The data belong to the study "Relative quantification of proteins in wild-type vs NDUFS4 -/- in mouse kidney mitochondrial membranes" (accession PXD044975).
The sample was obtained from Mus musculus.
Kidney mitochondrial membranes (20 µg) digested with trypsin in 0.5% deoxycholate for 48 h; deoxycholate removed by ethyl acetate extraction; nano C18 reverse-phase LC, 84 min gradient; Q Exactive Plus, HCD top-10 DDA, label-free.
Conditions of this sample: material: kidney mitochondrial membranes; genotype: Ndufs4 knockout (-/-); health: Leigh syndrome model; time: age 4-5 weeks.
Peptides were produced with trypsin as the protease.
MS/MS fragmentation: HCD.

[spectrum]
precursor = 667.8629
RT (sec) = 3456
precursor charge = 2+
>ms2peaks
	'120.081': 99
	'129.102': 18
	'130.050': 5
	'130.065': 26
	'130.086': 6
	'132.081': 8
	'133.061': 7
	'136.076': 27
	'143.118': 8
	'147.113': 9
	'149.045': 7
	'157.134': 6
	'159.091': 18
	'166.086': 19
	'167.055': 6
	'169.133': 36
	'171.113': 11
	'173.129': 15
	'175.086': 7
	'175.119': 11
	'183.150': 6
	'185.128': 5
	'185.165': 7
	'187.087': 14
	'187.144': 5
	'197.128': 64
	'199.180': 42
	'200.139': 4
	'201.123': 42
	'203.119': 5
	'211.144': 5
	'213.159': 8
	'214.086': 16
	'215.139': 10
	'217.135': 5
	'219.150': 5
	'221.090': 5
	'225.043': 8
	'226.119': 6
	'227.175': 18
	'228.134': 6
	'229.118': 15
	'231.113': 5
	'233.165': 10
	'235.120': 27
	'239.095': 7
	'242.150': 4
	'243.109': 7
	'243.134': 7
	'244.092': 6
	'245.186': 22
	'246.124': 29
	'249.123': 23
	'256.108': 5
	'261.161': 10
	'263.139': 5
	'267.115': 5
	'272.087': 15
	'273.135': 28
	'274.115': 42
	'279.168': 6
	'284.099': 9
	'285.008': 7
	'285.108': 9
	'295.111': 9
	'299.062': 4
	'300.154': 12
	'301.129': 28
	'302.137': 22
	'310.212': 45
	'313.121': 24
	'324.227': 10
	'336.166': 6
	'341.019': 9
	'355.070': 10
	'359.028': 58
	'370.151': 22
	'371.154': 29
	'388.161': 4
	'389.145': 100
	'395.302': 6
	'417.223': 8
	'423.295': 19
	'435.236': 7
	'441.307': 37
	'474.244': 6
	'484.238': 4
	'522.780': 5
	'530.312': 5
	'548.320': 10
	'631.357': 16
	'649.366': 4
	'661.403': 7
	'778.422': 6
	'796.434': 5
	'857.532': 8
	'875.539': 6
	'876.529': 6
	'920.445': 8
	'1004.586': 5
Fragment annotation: y1 = 166.086; y2 = 313.121; b2 = 227.175; b3 = 324.227; b6 = 661.403; b8 = 875.539; y2-CH4SO = 249.123; y2-H2O = 295.111; b9-H2O = 1004.586; a2 = 199.180; imm F = 120.081
Putative peptide: LIPHTVLTFM[+15.9949]F (likely)
Neutral mass: 1333.711 Da